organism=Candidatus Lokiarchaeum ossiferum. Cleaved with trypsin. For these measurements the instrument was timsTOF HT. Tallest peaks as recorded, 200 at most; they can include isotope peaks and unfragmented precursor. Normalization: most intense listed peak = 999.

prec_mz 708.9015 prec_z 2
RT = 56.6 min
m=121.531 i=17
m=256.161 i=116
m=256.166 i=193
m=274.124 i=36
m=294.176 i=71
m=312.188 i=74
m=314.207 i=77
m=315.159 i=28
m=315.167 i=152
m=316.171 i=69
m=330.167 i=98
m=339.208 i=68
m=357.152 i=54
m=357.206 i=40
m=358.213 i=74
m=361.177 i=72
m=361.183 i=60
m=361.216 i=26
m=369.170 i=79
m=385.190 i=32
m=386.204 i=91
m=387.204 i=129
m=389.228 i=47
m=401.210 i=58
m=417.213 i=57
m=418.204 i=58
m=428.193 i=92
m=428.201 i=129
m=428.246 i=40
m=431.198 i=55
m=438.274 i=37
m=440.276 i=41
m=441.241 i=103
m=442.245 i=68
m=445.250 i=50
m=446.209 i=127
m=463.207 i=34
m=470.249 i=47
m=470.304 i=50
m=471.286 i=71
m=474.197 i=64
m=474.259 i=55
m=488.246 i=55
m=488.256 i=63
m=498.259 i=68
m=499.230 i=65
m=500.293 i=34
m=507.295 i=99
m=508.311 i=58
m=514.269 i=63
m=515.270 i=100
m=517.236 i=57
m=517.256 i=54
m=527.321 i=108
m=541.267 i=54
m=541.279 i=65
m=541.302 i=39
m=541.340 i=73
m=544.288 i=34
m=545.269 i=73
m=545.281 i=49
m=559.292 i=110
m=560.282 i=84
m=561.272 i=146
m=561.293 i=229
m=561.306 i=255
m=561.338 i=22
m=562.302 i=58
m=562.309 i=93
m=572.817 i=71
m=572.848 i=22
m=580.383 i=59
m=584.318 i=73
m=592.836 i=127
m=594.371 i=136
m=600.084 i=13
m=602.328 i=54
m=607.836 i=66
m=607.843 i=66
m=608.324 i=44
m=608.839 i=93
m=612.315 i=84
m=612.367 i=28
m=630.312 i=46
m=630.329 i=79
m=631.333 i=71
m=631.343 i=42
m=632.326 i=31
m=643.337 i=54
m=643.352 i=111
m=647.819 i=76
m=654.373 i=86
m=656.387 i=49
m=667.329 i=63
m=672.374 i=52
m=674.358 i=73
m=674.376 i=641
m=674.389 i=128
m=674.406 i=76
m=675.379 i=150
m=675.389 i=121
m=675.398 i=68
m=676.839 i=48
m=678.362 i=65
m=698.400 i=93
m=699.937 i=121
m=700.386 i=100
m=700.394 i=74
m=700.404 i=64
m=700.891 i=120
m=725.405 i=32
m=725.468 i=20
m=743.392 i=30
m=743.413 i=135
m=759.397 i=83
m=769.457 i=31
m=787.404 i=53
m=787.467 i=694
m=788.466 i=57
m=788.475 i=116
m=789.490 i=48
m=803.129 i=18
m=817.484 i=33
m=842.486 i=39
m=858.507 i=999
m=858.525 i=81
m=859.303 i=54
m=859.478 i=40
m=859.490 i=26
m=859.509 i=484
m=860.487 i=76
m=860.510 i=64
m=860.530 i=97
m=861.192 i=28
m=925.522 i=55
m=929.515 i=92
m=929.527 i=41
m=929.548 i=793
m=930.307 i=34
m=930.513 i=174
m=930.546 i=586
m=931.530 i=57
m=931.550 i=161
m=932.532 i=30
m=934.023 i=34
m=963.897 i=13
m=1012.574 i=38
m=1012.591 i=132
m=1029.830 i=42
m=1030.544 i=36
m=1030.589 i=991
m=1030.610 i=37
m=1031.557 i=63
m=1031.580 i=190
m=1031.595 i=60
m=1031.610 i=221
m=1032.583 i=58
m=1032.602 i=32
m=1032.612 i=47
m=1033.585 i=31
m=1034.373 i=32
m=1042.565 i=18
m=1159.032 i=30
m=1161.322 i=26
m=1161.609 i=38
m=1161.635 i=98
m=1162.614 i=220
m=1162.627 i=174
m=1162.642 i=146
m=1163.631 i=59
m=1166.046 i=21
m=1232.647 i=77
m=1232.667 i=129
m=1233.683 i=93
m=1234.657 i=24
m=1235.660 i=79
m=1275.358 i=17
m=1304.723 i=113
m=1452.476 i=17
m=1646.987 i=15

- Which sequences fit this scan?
  IAAMTAAILSLGER (prob. 0.99)

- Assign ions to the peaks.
  858.51 (y8) | 1030.59 (y10) | 929.55 (y9) | 787.47 (y7) | 930.55 (y9 iso1) | 561.29 (y5) | 256.17 (b3) | 931.55 (y9 iso2) | 743.41 (b8) | 1012.59 (y10-H2O) | 387.20 (b4) | 1232.67 (y12) | 674.39 (y6) | 700.89 (p-NH3 2+ iso1) | 788.48 (y7 iso1) | 643.35 (y13-H2O 2+) | 559.29 (b6) | 700.39 (p-NH3 2+) | 1161.64 (y11) | 612.32 (b7-H2O) | 630.33 (b7) | 314.21 (internal ILS) | 607.84 (y12-H2O 2+) | 541.28 (b6-H2O) | 488.26 (b5) | 361.18 (y3) | 562.30 (y5 iso1) | 788.47 (y7 iso1) | 925.52 (b10-H2O) | 470.25 (b5-H2O) | 608.32 (y12-NH3 2+) | 274.12 (internal AAM) | 725.41 (b8-H2O) | 769.46 (y7-H2O)

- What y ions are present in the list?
  y3, y5, y6, y7, y8, y9, y10, y11 and y12.

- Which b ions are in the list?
  b3, b4, b5, b6, b7 and b8.

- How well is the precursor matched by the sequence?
  Against the calculated m/z of 708.8976, the error is +5.5 ppm.

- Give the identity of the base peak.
  The ion at m/z 858.507 is y8, corresponding to the last 8 residues (AILSLGER), charge 1+.